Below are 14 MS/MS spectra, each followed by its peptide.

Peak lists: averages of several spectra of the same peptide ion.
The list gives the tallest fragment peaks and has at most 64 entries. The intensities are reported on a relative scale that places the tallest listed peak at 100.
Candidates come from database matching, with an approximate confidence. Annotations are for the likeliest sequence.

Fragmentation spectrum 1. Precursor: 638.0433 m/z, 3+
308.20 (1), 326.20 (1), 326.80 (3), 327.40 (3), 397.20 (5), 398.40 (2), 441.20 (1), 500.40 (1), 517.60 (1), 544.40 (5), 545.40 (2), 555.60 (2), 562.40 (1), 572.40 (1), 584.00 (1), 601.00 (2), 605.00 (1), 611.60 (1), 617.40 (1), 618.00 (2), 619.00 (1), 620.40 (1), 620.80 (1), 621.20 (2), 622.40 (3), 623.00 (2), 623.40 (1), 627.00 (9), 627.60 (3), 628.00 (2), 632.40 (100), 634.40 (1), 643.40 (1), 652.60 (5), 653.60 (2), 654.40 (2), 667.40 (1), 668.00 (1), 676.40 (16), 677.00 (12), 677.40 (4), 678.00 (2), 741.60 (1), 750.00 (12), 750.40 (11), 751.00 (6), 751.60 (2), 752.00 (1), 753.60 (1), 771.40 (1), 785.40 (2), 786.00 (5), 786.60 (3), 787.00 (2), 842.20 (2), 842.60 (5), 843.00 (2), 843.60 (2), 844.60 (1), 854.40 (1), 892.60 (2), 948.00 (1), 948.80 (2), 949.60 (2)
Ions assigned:
326.80	y(6)^2
397.20	b(4)-NH3
398.40	b(4)-NH3 13C
627.00	y(11)^2
632.40	precursor-H2O^3
652.60	y(6)
653.60	y(6) 13C
676.40	y(12)^2
750.00	y(13)^2
785.40	y(14)^2
842.20	y(15)^2
Proposed peptides:
* QTLAFVEIEKTPVVPIK: 0.99

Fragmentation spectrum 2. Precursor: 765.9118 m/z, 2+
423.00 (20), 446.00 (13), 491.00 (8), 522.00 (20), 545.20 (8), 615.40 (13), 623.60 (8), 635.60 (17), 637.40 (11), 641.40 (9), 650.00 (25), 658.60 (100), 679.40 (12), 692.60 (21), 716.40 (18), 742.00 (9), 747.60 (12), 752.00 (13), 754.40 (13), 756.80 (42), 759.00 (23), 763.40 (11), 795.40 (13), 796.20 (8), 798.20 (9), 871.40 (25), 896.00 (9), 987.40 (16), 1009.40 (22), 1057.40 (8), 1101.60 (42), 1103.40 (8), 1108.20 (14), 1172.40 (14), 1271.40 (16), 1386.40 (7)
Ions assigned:
423.00	y(3)
522.00	y(4)
545.20	b(5)
615.40	y(10)^2
658.60	y(11)^2
716.40	y(12)^2 or y(6)-H2O
756.80	precursor-H2O^2
871.40	y(7)
896.00	b(8)
1009.40	b(9)
1101.60	y(9)
1108.20	b(10)
1271.40	b(11)
Proposed peptides:
* VDSKDDHVIVYLK: 0.99

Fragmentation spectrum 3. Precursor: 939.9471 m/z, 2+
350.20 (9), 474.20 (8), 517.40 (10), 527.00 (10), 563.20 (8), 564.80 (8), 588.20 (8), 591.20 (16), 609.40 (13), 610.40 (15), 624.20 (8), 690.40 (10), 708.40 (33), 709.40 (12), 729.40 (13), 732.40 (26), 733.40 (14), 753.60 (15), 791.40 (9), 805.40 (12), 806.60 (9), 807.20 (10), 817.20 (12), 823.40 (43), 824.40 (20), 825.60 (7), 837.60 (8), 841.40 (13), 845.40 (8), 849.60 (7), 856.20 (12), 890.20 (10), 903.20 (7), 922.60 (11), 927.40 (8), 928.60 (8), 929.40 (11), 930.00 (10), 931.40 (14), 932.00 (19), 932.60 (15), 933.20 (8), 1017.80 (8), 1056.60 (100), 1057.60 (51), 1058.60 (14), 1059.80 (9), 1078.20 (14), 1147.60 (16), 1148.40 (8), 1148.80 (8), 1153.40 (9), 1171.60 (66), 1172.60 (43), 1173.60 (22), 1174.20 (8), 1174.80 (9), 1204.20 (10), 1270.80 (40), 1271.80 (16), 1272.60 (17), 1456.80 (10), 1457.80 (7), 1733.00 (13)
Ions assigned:
517.40	y(5)
588.20	y(6)
591.20	b(5)-H2O
609.40	b(5)
690.40	b(6)-H2O
708.40	b(6)
709.40	b(6) 13C
732.40	y(8)
733.40	y(8) 13C
805.40	b(7)-H2O
823.40	b(7)
824.40	b(7) 13C
845.40	y(9)
1056.60	y(11)
1057.60	y(11) 13C
1147.60	b(10)
1148.40	b(10) 13C
1171.60	y(12)
1172.60	y(12) 13C
1270.80	y(13)
1271.80	y(13) 13C
1456.80	y(14)
1457.80	y(14) 13C
1733.00	b(17)
Proposed peptides:
* SGDYWVDPNLGSAADAIK: 0.99

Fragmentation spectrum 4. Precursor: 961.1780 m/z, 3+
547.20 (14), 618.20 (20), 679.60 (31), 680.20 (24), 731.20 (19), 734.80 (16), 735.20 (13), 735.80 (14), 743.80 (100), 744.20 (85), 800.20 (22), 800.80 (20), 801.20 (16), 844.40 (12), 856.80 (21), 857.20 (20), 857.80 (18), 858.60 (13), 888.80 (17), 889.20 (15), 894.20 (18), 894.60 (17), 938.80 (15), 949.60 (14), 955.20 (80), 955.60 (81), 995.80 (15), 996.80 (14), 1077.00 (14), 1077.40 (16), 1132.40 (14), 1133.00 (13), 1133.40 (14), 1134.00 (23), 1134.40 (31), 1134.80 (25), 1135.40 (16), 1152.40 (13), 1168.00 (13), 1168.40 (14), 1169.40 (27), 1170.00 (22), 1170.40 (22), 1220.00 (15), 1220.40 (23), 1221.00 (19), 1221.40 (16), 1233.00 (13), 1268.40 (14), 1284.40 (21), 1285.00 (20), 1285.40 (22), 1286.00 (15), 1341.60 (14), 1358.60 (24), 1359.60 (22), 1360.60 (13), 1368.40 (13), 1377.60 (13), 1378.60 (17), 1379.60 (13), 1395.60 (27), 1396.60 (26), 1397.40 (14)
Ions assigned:
547.20	y(5)
618.20	y(6)
679.60	y(14)^2
731.20	y(7)
743.80	y(15)^2
844.40	y(8)
856.80	y(17)^2 or y(24)^3
955.60	b(17)^2
1077.00	y(20)^2
1132.40	b(21)^2
1134.40	y(21)^2
1152.40	b(10)-NH3
1168.00	b(22)^2
1170.00	y(22)^2
1220.00	y(23)^2
1233.00	b(23)^2
1341.60	y(25)^2 or y(14)-NH3
1358.60	y(14)
1359.60	y(14) 13C
1368.40	b(26)^2
1377.60	b(12)-H2O
1378.60	b(12)-NH3
1379.60	b(12)-NH3 13C
1395.60	b(12)
1396.60	b(12) 13C
Proposed peptides:
* SLIETANYNYIIKPSDSGALIAEATVK: 0.99

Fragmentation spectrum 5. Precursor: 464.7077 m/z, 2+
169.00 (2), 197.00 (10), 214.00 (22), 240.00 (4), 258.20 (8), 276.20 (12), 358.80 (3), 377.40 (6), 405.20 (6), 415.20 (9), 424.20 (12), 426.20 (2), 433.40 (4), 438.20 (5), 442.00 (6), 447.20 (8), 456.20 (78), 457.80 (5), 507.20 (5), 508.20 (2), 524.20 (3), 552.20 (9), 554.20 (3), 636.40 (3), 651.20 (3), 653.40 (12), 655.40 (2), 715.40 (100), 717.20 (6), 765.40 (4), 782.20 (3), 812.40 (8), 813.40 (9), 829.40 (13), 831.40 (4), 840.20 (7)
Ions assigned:
197.00	b(2)-NH3
214.00	b(2)
258.20	y(2)-H2O
276.20	y(2)
377.40	b(3)
405.20	y(3)
415.20	y(6)^2
456.20	precursor-H2O^2
507.20	b(4)-NH3
508.20	b(4)-NH3 13C
524.20	b(4)
552.20	y(4)
636.40	b(5)-NH3
653.40	b(5)
715.40	y(5)
765.40	b(6)-NH3
782.20	b(6)
812.40	y(6)-NH3
829.40	y(6)
Proposed peptides:
* VNYM[Oxidation]EEK: 0.99

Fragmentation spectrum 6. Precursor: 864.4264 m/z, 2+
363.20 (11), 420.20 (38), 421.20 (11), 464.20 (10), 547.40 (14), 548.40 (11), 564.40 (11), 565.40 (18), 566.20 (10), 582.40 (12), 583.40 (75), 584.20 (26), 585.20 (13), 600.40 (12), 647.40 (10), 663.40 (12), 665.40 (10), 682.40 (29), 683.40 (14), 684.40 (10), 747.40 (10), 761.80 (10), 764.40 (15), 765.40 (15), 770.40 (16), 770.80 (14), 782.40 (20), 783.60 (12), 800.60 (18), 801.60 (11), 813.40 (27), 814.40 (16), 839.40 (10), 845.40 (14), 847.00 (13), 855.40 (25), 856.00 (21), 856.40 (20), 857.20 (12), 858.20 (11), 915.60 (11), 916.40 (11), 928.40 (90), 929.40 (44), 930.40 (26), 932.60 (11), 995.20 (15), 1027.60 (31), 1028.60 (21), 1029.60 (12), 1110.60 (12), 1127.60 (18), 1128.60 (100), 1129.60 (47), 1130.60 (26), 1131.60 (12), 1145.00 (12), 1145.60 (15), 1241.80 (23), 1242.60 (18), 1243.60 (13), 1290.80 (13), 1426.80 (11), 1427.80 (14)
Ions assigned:
363.20	y(3)
420.20	y(4)
421.20	y(4) 13C
582.40	b(6)-H2O
583.40	y(5)
600.40	b(6)
665.40	y(6)-NH3
682.40	y(6)
800.60	b(8)
801.60	b(8) 13C
813.40	y(7)
814.40	y(7) 13C
855.40	precursor-H2O^2
915.60	b(9)
928.40	y(8)
929.40	y(8) 13C
1027.60	y(9)
1110.60	y(10)-H2O
1127.60	b(11)-H2O
1128.60	y(10)
1129.60	y(10) 13C
1145.60	b(11)
1241.80	y(11)
1290.80	b(12)-H2O
1426.80	y(13)
Proposed peptides:
* TSIGQITVDMVYGGMR: 0.99
Protein: Citrate synthase, mitochondrial (cs, Q7ZVY5)

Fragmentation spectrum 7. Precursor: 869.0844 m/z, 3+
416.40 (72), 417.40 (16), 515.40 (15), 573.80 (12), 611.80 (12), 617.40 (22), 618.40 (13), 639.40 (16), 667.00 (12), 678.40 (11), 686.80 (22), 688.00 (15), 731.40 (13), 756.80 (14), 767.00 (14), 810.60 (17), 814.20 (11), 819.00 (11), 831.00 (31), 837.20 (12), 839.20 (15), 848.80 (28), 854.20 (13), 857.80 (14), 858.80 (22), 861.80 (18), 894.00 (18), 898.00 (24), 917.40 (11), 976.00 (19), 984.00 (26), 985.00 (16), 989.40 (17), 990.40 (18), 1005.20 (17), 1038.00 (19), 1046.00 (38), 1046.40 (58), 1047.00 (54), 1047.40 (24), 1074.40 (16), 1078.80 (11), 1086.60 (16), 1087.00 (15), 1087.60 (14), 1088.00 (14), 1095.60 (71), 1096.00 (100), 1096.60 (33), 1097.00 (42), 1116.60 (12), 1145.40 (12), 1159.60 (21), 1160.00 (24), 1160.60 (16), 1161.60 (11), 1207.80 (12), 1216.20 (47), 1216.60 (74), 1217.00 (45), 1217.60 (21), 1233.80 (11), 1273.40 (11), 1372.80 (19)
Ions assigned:
416.40	y(3)
417.40	y(3) 13C
515.40	y(4)
617.40	y(11)^2
639.40	b(5)
667.00	y(12)^2
686.80	b(12)^2
984.00	y(18)^2
989.40	b(18)^2
1046.40	b(19)^2
1074.40	b(9)
1086.60	b(20)-H2O^2
1095.60	b(20)^2
1145.40	b(10)
1159.60	b(21)^2
1216.20	b(22)^2
1233.80	y(11)
1273.40	b(11)
1372.80	b(12)
Proposed peptides:
* YSM[Oxidation]QLSGYQAQVSGM[Oxidation]EGQLVQLR: 0.90

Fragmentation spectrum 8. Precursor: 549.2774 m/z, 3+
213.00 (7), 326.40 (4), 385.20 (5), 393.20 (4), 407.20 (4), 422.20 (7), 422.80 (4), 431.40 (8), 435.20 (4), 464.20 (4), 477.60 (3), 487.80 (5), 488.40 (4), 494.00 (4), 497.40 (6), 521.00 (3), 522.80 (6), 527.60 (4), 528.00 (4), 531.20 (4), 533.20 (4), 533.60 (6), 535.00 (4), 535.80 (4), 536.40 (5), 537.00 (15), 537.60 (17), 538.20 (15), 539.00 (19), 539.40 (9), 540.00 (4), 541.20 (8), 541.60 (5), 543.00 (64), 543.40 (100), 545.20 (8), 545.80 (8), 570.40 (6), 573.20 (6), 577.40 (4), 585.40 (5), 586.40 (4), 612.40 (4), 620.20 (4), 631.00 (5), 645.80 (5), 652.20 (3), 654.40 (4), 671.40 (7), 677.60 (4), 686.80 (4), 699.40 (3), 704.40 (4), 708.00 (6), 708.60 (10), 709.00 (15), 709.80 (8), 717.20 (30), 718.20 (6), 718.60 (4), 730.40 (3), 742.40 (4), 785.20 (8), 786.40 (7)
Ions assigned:
407.20	y(3)
539.00	b(10)^2
543.40	precursor-H2O^3
570.40	y(4)
671.40	y(5)
708.60	y(12)-H2O^2 or y(12)-NH3^2
717.20	y(12)^2
Proposed peptides:
* VLLSAM[Oxidation]TENTYLM[Oxidation]K: 0.99

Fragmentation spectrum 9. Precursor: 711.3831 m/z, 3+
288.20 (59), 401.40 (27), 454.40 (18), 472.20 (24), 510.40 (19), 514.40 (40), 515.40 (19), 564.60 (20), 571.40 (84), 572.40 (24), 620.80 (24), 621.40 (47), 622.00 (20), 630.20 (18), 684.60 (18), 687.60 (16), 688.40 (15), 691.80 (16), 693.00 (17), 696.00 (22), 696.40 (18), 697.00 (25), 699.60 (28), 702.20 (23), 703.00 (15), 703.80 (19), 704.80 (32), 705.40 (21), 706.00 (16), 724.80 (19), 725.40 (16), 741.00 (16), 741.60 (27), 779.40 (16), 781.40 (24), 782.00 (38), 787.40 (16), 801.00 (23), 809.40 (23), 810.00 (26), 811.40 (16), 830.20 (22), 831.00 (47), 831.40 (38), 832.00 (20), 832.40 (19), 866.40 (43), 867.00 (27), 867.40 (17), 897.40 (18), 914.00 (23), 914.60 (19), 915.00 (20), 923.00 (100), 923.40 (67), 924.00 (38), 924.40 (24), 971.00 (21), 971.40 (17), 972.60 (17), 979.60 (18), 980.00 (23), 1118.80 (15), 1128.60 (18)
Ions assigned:
288.20	y(2)
401.40	y(3)
472.20	b(5)
514.40	y(4)
571.40	y(5)
572.40	y(5) 13C
684.60	y(6)
696.40	b(14)^2
724.80	b(15)^2
741.60	y(7)
781.40	b(16)^2
787.40	b(8) or y(15)^2
801.00	b(17)-H2O^2
810.00	b(17)^2
831.00	y(16)^2
866.40	b(18)^2
923.00	b(19)^2
979.60	b(20)^2
1118.80	y(10)
Proposed peptides:
* SLTAVSNNAGVDDFGLGLLLR: 0.99

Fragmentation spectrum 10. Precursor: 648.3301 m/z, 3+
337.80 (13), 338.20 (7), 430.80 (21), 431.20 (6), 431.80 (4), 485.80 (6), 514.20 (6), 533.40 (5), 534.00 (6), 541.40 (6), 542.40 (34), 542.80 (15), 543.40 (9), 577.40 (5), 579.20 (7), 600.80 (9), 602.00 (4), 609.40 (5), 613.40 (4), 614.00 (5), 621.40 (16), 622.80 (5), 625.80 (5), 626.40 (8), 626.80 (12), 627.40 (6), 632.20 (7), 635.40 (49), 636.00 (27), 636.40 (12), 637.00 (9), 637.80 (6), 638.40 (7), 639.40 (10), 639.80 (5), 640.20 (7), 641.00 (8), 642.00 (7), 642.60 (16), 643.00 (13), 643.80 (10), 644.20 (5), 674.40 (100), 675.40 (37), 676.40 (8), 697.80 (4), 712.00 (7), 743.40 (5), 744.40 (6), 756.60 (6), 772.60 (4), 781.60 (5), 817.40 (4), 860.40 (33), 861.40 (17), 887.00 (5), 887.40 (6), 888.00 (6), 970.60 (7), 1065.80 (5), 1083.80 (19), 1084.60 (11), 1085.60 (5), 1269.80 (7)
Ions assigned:
337.80	y(6)^2
430.80	y(7)^2
485.80	b(9)^2
542.40	b(10)^2
577.40	y(5)
600.80	y(10)^2
626.40	b(11)-H2O^2
635.40	b(11)^2
642.60	precursor-H2O^3
674.40	y(6)
675.40	y(6) 13C
743.40	b(7)
860.40	y(7)
861.40	y(7) 13C
887.00	y(15)^2
970.60	b(9)
1083.80	b(10)
1269.80	b(11)
Proposed peptides:
* VALTETQLNLWPEGEDK: 0.90

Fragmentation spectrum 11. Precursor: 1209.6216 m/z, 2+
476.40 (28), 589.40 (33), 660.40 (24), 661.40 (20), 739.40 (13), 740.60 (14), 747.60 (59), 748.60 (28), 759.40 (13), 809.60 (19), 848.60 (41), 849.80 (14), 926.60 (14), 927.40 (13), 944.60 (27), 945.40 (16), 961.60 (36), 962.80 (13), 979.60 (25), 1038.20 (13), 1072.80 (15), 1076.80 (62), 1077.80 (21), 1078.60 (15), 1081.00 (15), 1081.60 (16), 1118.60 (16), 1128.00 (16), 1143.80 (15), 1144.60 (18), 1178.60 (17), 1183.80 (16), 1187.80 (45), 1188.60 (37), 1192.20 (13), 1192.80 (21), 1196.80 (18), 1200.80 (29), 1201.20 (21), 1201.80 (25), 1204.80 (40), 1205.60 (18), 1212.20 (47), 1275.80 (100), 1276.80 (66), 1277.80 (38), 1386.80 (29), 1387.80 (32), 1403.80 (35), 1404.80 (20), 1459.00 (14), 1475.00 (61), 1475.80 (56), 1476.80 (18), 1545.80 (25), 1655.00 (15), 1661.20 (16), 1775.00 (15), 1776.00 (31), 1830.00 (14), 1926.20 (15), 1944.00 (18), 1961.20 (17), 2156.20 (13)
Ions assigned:
476.40	y(4)
589.40	y(5)
660.40	y(6)
747.60	y(7)
748.60	y(7) 13C
759.40	b(8)
848.60	y(8)
926.60	b(10)-H2O
944.60	b(10)
945.40	b(10) 13C
961.60	y(9)
1076.80	y(10)
1077.80	y(10) 13C
1143.80	b(12)
1196.80	b(13)-H2O
1200.80	precursor-H2O^2
1204.80	y(11)
1275.80	y(12)
1276.80	y(12) 13C
1386.80	y(13)-NH3
1403.80	y(13)
1404.80	y(13) 13C
1475.00	y(14)
1475.80	y(14) 13C
1545.80	y(15)
1655.00	b(17)-NH3
1775.00	y(17)
1830.00	b(19)
1926.20	b(20)-NH3
1944.00	y(19)-NH3
1961.20	y(19)
2156.20	b(22)-NH3
Proposed peptides:
* SAVSISVDNAAQAQDLTSALTEVK: 0.99

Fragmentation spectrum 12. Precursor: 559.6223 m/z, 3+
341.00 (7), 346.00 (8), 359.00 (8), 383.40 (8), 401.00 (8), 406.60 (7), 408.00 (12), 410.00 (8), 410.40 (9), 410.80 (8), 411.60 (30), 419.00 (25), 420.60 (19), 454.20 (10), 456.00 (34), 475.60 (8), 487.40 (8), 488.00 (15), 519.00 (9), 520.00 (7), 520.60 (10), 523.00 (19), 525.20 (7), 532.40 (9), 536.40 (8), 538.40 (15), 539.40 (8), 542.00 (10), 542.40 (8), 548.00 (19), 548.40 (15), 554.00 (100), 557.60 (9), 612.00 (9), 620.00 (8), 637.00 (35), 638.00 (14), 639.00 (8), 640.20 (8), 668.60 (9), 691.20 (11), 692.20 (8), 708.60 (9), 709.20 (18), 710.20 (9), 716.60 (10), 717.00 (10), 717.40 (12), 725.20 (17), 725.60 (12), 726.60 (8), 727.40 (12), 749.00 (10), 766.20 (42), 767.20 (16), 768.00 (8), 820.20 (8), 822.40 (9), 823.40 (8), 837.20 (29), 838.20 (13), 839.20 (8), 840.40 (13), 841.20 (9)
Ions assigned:
341.00	b(3)
408.00	y(3)
410.00	y(7)-H2O^2
419.00	y(7)^2
420.60	b(8)^2
454.20	b(4)
456.00	b(9)^2
475.60	y(8)^2
523.00	y(4)
637.00	y(5)
638.00	y(5) 13C
640.20	b(6)
725.20	y(13)^2
727.40	b(7)
766.20	y(6)
767.20	y(6) 13C
837.20	y(7)
838.20	y(7) 13C
840.40	b(8)
Proposed peptides:
* VQLIVSSIAENDNM[Oxidation]K: 0.99

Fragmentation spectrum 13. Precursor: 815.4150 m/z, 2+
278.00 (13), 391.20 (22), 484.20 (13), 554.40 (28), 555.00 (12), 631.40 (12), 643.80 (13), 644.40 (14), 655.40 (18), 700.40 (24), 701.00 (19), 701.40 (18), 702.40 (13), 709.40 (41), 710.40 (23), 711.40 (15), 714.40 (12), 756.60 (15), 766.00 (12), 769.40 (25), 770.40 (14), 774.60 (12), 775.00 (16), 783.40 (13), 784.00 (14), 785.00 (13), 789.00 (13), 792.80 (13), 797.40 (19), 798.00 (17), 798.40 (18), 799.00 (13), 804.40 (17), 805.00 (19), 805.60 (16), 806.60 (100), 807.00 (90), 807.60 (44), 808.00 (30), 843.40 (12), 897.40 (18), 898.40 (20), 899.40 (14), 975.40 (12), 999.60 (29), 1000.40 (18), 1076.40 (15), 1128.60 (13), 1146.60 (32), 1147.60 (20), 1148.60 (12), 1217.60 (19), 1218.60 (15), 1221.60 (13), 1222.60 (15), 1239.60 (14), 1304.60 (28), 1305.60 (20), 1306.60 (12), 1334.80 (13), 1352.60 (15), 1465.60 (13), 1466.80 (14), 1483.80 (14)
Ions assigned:
391.20	y(3)
554.40	y(4)
631.40	b(6)
655.40	y(5)
709.40	y(12)^2
714.40	b(7)-H2O
766.00	y(13)^2
769.40	y(6)
770.40	y(6) 13C
806.60	precursor-H2O^2
843.40	b(8)-H2O
898.40	y(7)
899.40	y(7) 13C
975.40	b(9)
999.60	y(8)
1000.40	y(8) 13C
1146.60	y(9)
1147.60	y(9) 13C
1217.60	y(10)
1218.60	y(10) 13C
1221.60	b(11)-H2O
1222.60	b(11)-NH3
1239.60	b(11)
1304.60	y(11)
1305.60	y(11) 13C
1334.80	b(12)-H2O
1352.60	b(12)
1466.80	b(13)-NH3
1483.80	b(13)
Proposed peptides:
* VLLSAM[Oxidation]TENTYLMK: 0.99

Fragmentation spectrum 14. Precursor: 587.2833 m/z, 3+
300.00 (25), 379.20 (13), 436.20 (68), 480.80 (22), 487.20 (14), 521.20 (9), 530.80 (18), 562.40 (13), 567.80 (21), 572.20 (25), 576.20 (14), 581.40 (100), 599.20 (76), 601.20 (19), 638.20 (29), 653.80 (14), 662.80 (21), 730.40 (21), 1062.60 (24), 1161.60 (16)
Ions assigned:
379.20	y(3)
436.20	y(4)
480.80	y(8)^2
487.20	b(5)
521.20	y(9)-H2O^2
599.20	y(5)
653.80	b(12)-H2O^2
662.80	b(12)^2
1062.60	b(10)
1161.60	b(11)
Proposed peptides:
* TSIGQITVDM[Oxidation]VYGGM[Oxidation]R: 0.90
Protein: Citrate synthase, mitochondrial (cs, Q7ZVY5)

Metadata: Derived from Danio rerio. MS2 fragmentation method: CID. Fragment masses are of low resolution, good to about 0.5 m/z.